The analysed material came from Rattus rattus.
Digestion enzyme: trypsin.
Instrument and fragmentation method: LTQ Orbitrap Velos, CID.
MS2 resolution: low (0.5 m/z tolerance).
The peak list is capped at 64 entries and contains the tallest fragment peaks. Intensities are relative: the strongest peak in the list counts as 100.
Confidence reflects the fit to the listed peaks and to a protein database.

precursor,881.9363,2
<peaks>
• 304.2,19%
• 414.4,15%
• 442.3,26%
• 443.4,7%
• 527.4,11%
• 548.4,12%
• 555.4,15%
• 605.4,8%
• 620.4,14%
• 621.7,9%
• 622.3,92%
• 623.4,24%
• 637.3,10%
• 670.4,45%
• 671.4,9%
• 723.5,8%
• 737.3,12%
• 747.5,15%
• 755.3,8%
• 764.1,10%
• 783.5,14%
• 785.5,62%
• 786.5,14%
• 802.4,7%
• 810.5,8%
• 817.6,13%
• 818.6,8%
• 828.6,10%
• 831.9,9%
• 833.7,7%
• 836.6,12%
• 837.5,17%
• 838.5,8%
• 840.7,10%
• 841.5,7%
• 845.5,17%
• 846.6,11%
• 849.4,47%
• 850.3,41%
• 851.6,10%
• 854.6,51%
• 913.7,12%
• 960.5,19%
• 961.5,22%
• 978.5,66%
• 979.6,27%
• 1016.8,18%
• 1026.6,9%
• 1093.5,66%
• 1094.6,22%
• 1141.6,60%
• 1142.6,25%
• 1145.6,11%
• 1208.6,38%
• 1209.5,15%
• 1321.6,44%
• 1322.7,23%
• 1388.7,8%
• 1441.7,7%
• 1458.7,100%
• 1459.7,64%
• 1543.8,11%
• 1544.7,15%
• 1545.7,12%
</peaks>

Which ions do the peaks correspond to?
622.3 -> y5; 737.3 -> y6; 978.5 -> y8; 1093.5 -> y9; 1208.6 -> y10; 1321.6 -> y11; 442.3 -> b1; 555.4 -> b2; 670.4 -> b3; 785.5 -> b4; 1026.6 -> b6; 1141.6 -> b7; 1388.7 -> b9; 960.5 -> y8-H2O; 961.5 -> y8-NH3; 1458.7 -> b10-NH3; 414.4 -> a1; 527.4 -> a2; 443.4 -> b1 13C; 623.4 -> y5 13C; 671.4 -> b3 13C; 786.5 -> b4 13C; 979.6 -> y8 13C; 1094.6 -> y9 13C; 1142.6 -> b7 13C; 1209.5 -> y10 13C; 1322.7 -> y11 13C; 1459.7 -> b10-NH3 13C

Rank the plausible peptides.
(+304.21)-HLDDQLDC(+57.02)SSLR [firm, 99%]

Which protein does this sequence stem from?
Trafficking protein particle complex subunit 10 (Trappc10, F1MAQ4, Rattus norvegicus), residues 1194 to 1205; the same sequence is also encoded elsewhere (other genes: 1).

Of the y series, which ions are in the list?
y5, y6, y8, y9, y10 and y11.